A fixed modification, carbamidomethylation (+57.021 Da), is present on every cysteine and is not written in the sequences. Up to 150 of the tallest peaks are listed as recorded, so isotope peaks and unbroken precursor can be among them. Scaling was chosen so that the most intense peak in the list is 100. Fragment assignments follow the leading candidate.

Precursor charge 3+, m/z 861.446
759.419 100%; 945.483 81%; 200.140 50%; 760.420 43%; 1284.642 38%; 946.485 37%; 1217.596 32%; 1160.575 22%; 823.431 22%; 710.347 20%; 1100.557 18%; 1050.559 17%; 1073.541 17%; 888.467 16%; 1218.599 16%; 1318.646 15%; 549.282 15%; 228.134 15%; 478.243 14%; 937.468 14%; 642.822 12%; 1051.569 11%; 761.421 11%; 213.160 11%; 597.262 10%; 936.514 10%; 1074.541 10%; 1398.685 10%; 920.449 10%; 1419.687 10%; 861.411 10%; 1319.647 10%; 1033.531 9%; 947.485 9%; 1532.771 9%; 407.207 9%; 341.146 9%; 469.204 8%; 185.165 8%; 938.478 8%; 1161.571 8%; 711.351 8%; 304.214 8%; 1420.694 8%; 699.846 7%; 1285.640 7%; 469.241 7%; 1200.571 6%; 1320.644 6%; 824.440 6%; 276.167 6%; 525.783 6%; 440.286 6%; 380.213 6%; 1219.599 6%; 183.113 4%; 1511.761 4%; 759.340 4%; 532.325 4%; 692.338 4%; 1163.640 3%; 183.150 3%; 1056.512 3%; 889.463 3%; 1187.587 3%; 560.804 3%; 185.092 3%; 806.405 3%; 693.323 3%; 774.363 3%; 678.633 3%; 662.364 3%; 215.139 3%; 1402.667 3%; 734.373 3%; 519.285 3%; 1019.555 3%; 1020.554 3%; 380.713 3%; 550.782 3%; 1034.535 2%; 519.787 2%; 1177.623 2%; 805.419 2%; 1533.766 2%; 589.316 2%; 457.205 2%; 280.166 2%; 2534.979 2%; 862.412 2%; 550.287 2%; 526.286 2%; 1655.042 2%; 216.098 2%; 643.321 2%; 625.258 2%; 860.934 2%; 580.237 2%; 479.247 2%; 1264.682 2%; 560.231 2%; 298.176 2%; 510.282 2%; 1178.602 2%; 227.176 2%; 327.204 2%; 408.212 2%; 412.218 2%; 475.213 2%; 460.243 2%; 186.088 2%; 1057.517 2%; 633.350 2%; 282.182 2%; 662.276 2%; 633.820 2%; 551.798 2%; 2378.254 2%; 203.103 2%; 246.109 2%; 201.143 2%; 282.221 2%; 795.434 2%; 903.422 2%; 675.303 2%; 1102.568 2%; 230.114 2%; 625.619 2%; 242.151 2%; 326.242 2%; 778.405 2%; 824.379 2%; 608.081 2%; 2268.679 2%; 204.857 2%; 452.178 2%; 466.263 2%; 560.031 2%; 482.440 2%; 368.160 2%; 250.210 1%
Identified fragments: 185.092 int(TT-H2O); 186.088 int(QG); 200.140 a(2); 201.143 a(2) M+1; 203.103 int(TT); 215.139 int(LT); 216.098 int(SQ); 227.176 int(LI); 228.134 b(2); 242.151 int(QL); 246.109 int(TGS); 276.167 y(2); 282.182 int(PLA); 341.146 int(PDQ); 380.213 y(7) 2+; 380.713 y(7) 2+ M+1; 407.207 y(3); 408.212 y(3) M+1; 469.204 int(PDQQ); 478.243 y(4); 479.247 y(4) M+1; 549.282 y(5); 550.287 y(5) M+1; 597.262 int(PDQQQ); 662.364 y(6); 710.347 y(14) 2+; 759.419 y(7); 760.420 y(7) M+1; 761.421 y(7) M+2; 823.431 y(16) 2+; 888.467 y(8); 889.463 y(8) M+1; 920.449 b(8)-NH3; 937.468 b(8); 938.478 b(8) M+1; 945.483 y(9); 946.485 y(9) M+1; 947.485 y(9) M+2; 1033.531 b(9)-NH3; 1034.535 b(9)-NH3 M+1; 1050.559 b(9); 1051.569 b(9) M+1; 1056.512 y(10)-NH3; 1057.517 y(10)-NH3 M+1; 1073.541 y(10); 1074.541 y(10) M+1; 1160.575 y(11); 1161.571 y(11) M+1; 1163.640 b(10); 1200.571 y(12)-NH3; 1217.596 y(12); 1218.599 y(12) M+1; 1219.599 y(12) M+2; 1264.682 b(11); 1318.646 y(13); 1319.647 y(13) M+1; 1320.644 y(13) M+2; 1402.667 y(14)-NH3; 1419.687 y(14); 1420.694 y(14) M+1; 1532.771 y(15); 1533.766 y(15) M+1
Best match: NLPDQQQLILTTGSQGEPLAAMTR 0.99
Modifications: none
Calculated mass: 2581.3170 Da
Share of listed intensity explained: 71%
Cleavages seen: 16 of 23
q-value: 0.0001
Protein match: Ribonuclease J (rnj, P54123)
Order not fixed by the main ion series: N1-L2, P3-L8, T23-R24

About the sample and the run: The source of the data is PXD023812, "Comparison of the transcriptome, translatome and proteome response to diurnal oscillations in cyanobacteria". The sample is from Synechocystis sp. PCC 6803 substr. GT-I. Recorded for this sample: strain: PCC 6803 substrain GT-I; material: cells; medium: BG-11; setting: turbidostat photobioreactor, artificial day-night light regime, 7% CO2. Digested with trypsin. Acquired on Q Exactive HF with HCD.